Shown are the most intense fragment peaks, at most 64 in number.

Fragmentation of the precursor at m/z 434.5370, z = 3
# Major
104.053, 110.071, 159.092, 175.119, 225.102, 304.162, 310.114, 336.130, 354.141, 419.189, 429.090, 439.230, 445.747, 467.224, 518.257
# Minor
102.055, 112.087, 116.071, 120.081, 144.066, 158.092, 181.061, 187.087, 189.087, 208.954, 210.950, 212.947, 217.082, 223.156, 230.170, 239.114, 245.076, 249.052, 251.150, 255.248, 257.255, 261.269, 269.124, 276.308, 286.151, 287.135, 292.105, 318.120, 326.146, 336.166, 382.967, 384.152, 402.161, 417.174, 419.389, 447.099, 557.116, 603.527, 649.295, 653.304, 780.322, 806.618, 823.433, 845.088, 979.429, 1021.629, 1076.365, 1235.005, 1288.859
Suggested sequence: DTHIWMVDER [firm, 99%]
Mods: none
Calculated mass: 1300.5870 Da
Matched intensity: 70%
Bonds covered: 8 of 9
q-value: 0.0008
Source protein: Hexose-6-phosphate dehydrogenase (glucose 1-dehydrogenase) (A0A3Q2CHZ9)
Residues: 612-621
Organism: Cyprinodon variegatus
Residues the ladder does not order: D1-T2
Fragment assignments:
354.141	b3
304.162	y2
419.189	y3
110.071	imm(H)
175.119	y1
336.130	b3-H2O
159.092	imm(W)
518.257	y4
467.224	b4
104.053	imm(M)
439.230	a4
649.295	y5
239.114	TH internal
217.082	b2
402.161	y3-NH3
223.156	HI-CO internal
287.135	y2-NH3
286.151	y2-H2O
112.087	imm(R-NH3)
189.087	a2
158.092	y1-NH3
326.146	a3
251.150	HI internal
245.076	DE internal
653.304	b5
102.055	imm(E)

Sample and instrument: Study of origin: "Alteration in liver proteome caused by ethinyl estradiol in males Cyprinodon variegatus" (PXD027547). Origin (species): Cyprinodon variegatus. Sample conditions: run type: fraction series; material: liver; sex: male; TMT mix: 5 ethinyl estradiol 100 ng/L pools and 5 solvent control (DMSO) pools; time: 7 days exposure. Cleaved with trypsin. The mass spectrometer was LTQ Orbitrap Elite.